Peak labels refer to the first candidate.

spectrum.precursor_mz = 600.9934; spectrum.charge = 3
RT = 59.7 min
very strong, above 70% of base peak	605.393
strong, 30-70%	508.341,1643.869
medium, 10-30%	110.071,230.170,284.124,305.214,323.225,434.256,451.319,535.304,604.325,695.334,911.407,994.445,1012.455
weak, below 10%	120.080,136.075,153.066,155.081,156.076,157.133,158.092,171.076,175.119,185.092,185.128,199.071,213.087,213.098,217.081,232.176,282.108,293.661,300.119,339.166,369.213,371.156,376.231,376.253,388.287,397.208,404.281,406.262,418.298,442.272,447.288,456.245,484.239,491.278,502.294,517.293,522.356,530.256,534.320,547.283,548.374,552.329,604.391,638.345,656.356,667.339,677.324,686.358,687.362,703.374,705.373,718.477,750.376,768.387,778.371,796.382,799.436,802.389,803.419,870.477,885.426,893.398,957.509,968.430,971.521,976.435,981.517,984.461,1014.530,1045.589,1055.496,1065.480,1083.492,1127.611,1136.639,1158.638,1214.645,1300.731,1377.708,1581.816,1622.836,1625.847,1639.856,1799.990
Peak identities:
int PG: 155.081
int AL-CO: 157.133
int AL: 185.128
int TD-H2O: 199.071
int TD: 217.081
tag ion: 305.214
a(1): 406.262
b(1): 434.256
y(1): 451.319
y(2): 508.341
b(2)-H2O: 517.293
b(2): 535.304
y(3): 605.393
a(3): 667.339
b(3)-H2O: 677.324
b(3): 695.334
y(4): 718.477
a(4): 768.387
b(4)-H2O: 778.371
b(4): 796.382
b(5)-H2O: 893.398
b(5): 911.407
a(6): 984.461
b(6)-H2O: 994.445
b(6): 1012.455
a(7): 1055.496
b(7)-H2O: 1065.480
b(7): 1083.492
Interpretation: [TMTpro]-ETC[Carbamidomethyl]TDTALPGK[TMTpro]
Conf.: confident
Formula: C64[13C]14H131N15[15N]4O26S | Calculated monoisotopic mass: 1799.9584 Da | Mass error: -0.0 ppm | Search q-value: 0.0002 | Protein match: Lamina-associated polypeptide 2, isoforms alpha/zeta (Tmpo, Q61033) | Residues: 252-262 | Observed mass: 1799.958 Da | Residues the ladder does not order: none

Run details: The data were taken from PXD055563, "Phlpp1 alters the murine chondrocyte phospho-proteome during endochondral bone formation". The sample was taken from Mus musculus. The sample: material: chondrocytes; extract: total protein (unenriched); fraction: 10. Protein cleavage by trypsin. The mass spectrometer used for acquisition was Orbitrap Fusion Lumos.